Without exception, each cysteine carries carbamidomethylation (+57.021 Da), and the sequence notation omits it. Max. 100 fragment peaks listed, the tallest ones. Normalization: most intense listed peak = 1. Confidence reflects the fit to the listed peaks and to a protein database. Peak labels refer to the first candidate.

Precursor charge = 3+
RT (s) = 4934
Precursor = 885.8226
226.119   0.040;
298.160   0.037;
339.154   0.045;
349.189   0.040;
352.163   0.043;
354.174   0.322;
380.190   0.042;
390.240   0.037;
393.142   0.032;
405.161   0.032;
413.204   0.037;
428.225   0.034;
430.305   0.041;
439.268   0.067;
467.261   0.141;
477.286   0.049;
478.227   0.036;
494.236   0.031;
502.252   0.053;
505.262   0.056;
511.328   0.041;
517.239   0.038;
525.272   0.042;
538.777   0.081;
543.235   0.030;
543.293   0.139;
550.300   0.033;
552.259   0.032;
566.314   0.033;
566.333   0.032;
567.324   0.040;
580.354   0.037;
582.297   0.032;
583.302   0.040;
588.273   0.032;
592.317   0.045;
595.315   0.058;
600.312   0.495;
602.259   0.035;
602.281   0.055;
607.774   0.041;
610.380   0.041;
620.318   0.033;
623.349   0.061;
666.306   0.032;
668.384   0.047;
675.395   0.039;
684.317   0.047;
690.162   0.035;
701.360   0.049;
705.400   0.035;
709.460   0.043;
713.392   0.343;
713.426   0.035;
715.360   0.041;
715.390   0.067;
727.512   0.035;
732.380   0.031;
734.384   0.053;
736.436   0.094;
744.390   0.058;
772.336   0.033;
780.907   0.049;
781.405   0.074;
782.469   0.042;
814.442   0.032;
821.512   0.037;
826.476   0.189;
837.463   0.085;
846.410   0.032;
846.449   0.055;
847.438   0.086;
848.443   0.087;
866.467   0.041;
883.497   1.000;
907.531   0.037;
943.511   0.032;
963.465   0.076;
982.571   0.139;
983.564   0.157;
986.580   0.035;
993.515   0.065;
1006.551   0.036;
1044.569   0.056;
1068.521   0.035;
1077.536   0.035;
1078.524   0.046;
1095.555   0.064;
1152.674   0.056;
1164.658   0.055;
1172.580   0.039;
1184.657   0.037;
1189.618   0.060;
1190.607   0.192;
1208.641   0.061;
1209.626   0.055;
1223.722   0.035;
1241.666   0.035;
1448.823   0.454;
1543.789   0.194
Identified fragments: 543.29 (y6+) | 600.31 (y7+) | 713.39 (y8+) | 826.48 (y9+) | 883.50 (y10+) | 982.57 (y11+) | 1152.67 (y13+) | 1223.72 (y14+) | 1448.82 (y16+) | 390.24 (b3+) | 505.26 (b4+) | 732.38 (b6+) | 846.45 (b7+) | 993.52 (b8+) | 866.47 (y10-NH3+) | 602.28 (b5-NH3+) | 715.36 (b6-NH3+) | 1077.54 (b9-NH3+) | 1189.62 (b10-H2O+) | 1190.61 (b10-NH3+) | 1543.79 (b14-NH3+) | 226.12 (PQ internal) | 393.14 (YDN internal) | 467.26 (PQAGI internal) | 566.33 (PQAGIV internal)
Candidates:
1. LLYDNLNFTLPQAGIVGIIGPNGAGK [near certain]
PTMs: none
Formula: C122H195N31O35
Calculated monoisotopic mass: 2654.4432 Da
Precursor error: +1.0 ppm
Backbone bonds with an ion: 14 of 25
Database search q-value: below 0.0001
Residues the ladder does not order: L1-Y3, N5-L6, T9-L10, P11-Q12, G14-I15, P21-K26

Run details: Sample: Flavobacterium johnsoniae. Recorded for this sample: medium: CYE medium. Proteins were subjected to digestion with trypsin. Measurements were performed with timsTOF Pro as the instrument.